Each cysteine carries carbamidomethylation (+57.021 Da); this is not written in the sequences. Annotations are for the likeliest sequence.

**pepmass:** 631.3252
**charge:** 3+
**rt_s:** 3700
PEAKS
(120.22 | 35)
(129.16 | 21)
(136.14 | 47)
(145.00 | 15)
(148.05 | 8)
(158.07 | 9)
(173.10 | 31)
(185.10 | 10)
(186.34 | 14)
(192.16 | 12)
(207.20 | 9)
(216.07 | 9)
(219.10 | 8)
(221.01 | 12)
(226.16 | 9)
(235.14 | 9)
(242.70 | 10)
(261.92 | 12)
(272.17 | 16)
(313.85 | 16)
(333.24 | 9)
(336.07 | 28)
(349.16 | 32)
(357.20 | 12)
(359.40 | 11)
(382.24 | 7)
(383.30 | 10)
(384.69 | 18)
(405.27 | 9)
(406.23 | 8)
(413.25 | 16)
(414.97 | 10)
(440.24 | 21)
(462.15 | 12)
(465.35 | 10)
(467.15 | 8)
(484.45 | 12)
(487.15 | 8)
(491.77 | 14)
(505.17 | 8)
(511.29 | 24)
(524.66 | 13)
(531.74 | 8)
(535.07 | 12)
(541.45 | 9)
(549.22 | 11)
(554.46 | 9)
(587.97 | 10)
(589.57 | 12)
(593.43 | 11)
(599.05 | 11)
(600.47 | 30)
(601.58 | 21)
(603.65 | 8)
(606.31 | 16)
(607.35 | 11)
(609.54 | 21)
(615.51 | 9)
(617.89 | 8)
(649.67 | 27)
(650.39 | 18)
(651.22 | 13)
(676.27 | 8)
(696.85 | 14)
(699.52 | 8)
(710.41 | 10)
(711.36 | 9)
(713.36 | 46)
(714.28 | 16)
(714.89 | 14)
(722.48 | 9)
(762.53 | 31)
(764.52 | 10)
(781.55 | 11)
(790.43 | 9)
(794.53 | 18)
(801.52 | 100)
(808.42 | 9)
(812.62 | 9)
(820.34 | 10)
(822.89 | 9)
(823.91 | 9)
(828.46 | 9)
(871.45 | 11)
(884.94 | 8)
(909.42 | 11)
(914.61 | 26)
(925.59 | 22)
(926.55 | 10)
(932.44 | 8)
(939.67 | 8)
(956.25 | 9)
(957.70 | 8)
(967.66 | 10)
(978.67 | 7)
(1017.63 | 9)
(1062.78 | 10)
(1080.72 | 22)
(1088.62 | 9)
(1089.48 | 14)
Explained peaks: 383.30 -> y3; 440.24 -> y4; 600.47 -> y5; 713.36 -> y6; 812.62 -> y7; 925.59 -> y8; 696.85 -> y13++; 235.14 -> b2; 967.66 -> b10; 484.45 -> b10++; 1080.72 -> b11; 794.53 -> y7-H2O; 531.74 -> b11-H2O++; 207.20 -> a2; 120.22 -> imm F; 714.28 -> y6 13C; 926.55 -> y8 13C
Putative peptide: FSGAHDPLAALVLCGAHR - secure
Calculated mass: 1890.9523 Da
Mass error: +0.8 ppm
Explained intensity: 20%
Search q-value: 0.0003

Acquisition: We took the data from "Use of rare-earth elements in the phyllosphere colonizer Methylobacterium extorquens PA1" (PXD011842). Source species: Methylorubrum extorquens PA1. Digestion was done with trypsin. Instrument and fragmentation method: Orbitrap Fusion, HCD. MS2 resolution: low (0.5 m/z tolerance).